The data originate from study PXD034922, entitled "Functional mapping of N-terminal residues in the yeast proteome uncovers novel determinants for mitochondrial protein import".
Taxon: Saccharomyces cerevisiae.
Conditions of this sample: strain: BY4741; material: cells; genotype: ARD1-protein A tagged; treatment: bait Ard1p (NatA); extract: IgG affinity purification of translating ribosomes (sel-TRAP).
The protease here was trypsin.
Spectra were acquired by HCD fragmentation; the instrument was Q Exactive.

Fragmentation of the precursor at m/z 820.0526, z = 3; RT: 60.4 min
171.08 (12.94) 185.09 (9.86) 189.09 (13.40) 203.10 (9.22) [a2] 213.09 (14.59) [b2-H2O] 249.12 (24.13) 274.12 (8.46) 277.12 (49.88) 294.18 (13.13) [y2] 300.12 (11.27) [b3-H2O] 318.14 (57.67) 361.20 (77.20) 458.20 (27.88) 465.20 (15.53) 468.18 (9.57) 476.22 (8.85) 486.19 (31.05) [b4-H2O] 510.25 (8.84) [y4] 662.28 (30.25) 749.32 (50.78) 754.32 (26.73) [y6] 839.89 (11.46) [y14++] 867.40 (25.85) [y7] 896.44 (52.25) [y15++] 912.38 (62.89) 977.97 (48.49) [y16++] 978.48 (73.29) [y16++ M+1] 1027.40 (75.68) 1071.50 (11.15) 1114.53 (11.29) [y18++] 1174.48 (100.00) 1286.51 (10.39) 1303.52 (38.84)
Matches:
  ETSWYIERPSNDILDESEFK (0.90)
Monoisotopic mass: 2457.1336 Da
Bonds covered: 8 of 19
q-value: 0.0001
From protein: CTD kinase subunit gamma (CTK3, P46963)
Measured neutral mass: 2457.136 Da